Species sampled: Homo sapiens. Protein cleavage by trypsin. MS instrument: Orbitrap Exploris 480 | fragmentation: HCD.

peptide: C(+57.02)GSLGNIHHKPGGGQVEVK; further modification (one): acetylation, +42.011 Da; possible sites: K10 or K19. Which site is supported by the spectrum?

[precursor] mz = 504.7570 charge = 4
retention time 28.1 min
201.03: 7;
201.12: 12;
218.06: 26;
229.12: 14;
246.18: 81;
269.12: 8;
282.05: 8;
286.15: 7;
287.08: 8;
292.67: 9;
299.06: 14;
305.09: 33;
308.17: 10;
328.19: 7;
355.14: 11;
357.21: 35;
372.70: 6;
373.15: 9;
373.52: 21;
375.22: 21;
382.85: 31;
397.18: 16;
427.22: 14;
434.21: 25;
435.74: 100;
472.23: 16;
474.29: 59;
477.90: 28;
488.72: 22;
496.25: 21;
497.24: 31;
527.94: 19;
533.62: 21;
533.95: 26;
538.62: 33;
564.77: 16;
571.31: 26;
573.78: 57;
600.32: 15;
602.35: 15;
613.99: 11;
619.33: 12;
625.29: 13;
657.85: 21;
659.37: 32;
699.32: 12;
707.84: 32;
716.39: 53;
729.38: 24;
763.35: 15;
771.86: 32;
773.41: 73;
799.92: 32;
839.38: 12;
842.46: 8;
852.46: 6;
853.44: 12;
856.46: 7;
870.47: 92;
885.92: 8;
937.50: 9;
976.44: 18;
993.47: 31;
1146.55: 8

The modification is placed on K10, which gives C(+57.02)GSLGNIHHK(+42.01)PGGGQVEVK. K10 fits y2 at 246.18, y9^2 at 435.74 and y9 at 870.47; the alternative, K19, fails to.

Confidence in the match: 90%
Interpreted peaks: 201.12 internal SL | 218.06 b2 | 229.12 internal VE | 246.18 y2 | 269.12 internal PGGG | 287.08 b3-18 | 292.67 y5-18^2 | 305.09 b3 | 308.17 internal HK(+42.01) | 328.19 internal VEV | 357.21 y3-18 | 375.22 y3 | 382.85 b10^3 | 397.18 internal PGGGQ | 427.22 y9-17^2 | 434.21 b12^3 | 435.74 y9^2 | 472.23 b14^3 | 474.29 y4 | 488.72 b9^2 | 496.25 internal PGGGQV | 533.62 y15^3 | 533.95 y15^3 isotope | 564.77 b10-18^2 | 571.31 y16^3 | 573.78 b10^2 | 600.32 y17^3 | 602.35 y5 | 619.33 y18^3 | 657.85 y12^2 | 659.37 y6 | 699.32 b14-17^2 | 707.84 b14^2 | 716.39 y7 | 763.35 b15-17^2 | 771.86 b15^2 | 773.41 y8 | 799.92 y15^2 | 839.38 b8 | 852.46 y9-18 | 853.44 y9-17 | 856.46 y16^2 | 870.47 y9 | 885.92 b17^2 | 976.44 b9 | 1146.55 b10